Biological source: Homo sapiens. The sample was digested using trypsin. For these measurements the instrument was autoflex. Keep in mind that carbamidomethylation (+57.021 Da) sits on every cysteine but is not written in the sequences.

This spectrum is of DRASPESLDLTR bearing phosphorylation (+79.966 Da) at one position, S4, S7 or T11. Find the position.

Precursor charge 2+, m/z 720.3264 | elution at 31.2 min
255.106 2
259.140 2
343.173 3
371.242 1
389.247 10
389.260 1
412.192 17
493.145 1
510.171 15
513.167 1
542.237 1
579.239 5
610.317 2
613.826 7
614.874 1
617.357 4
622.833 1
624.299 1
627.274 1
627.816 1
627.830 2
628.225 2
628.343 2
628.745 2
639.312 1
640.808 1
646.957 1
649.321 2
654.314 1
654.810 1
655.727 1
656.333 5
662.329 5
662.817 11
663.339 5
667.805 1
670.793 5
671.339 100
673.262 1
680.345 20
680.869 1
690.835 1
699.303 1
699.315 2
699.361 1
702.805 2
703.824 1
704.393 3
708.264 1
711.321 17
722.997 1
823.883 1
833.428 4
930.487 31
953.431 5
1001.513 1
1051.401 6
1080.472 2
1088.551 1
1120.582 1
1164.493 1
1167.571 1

So it is S4: DRAS(ph)PESLDLTR. Evidence: b4 at 510.171, y7 at 833.428 and y8 at 930.487. Fits S4. Does not fit S7. Modification at S4 explains y3 at 389.247, b4 at 510.171 and y8 at 930.487; modification at T11 does not.

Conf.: 0.99
Fragment ions: 389.247 (y3), 617.357 (y5), 704.393 (y6), 833.428 (y7), 930.487 (y8), 662.817 (y11^2+), 343.173 (b3), 510.171 (b4), 1051.401 (b9), 1164.493 (b10), 259.140 (y2-NH3), 371.242 (y3-H2O), 1080.472 (y9-NH3), 613.826 (y11-H3PO4^2+), 654.314 (y11-NH3^2+), 255.106 (b2-NH3), 412.192 (b4-H3PO4), 493.145 (b4-NH3), 953.431 (b9-H3PO4), 1167.571 (b11-H3PO4), 671.339 (p-H3PO4^2+), 711.321 (p-H2O^2+), 654.810 (y11-NH3^2+ 13C)